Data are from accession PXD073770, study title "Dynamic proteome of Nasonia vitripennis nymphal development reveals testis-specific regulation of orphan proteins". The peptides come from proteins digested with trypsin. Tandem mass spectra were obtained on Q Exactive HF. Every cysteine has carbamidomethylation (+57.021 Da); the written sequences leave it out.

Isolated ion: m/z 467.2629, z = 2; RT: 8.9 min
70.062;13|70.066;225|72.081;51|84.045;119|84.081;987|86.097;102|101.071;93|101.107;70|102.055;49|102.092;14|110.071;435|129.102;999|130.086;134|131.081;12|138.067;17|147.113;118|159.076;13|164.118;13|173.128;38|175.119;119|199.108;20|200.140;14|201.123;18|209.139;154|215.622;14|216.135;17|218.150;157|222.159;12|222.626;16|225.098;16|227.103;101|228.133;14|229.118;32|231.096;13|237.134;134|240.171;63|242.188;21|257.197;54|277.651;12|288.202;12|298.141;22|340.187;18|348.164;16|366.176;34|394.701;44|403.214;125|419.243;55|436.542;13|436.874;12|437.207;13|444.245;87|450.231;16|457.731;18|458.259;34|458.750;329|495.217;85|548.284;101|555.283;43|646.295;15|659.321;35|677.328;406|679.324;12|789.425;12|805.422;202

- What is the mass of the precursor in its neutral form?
  932.511 Da, obtained as 2 × (m/z − 1.00728).

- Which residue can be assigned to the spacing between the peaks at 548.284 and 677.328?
  The two peaks differ by 129.044; this matches glutamate (E), residue mass 129.043.

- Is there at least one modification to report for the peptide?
  None.

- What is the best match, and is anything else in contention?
  KKEEMLR, probability 0.98

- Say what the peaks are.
  - y1, 175.119
- y2, 288.202
- y3, 419.243
- y4, 548.284
- y5, 677.328
- y6, 805.422
- y6(2+), 403.214
- b2, 257.197
- y5-H2O, 659.321
- y6-NH3(2+), 394.701
- b2-NH3, 240.171
- a1, 101.107
- parent-H2O(2+), 458.259
- parent-NH3(2+), 458.750
- imm(E-H2O), 84.045
- imm(K-NH3), 84.081
- imm(L/I), 86.097
- imm(E), 102.055

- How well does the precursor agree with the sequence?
  Theory gives m/z 467.2629; the error is then -0.1 ppm.